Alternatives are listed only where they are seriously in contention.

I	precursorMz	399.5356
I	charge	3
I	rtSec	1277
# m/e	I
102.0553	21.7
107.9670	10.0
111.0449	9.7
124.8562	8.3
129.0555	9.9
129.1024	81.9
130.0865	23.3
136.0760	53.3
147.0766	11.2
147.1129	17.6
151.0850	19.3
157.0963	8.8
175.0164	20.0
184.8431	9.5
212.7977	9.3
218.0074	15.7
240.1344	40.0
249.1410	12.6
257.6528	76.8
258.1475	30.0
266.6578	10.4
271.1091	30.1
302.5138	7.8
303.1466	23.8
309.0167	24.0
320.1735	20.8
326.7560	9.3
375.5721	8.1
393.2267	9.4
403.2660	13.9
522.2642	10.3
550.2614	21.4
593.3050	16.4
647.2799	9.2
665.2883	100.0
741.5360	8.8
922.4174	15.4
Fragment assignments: {"147.1129": "y1 +K", "403.2660": "y3 +KQ", "266.6578": "y4^2 +E", "320.1735": "b2 +YR", "550.2614": "b4 +TE", "665.2883": "b5 +D", "922.4174": "b7 +EK", "129.1024": "y1-H2O", "130.0865": "y1-NH3", "258.1475": "y2-NH3", "257.6528": "y4-H2O^2", "303.1466": "b2-NH3", "647.2799": "b5-H2O", "393.2267": "a3", "522.2642": "a4", "102.0553": "E immonium", "136.0760": "Y immonium"}
Suggested sequence: YRTEDEKQK
Confidence in the match: 99%
Molecular formula: C50H81N15O19; Monoisotopic mass: 1195.5833 Da; Precursor mass error: +1.4 ppm; Share of listed intensity explained: 65%; Cleavages seen: 6 of 8; Residues the ladder does not order: Y1-R2, T3-E4

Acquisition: Digested with trypsin. For these measurements the instrument was Q Exactive and fragmentation was done by HCD.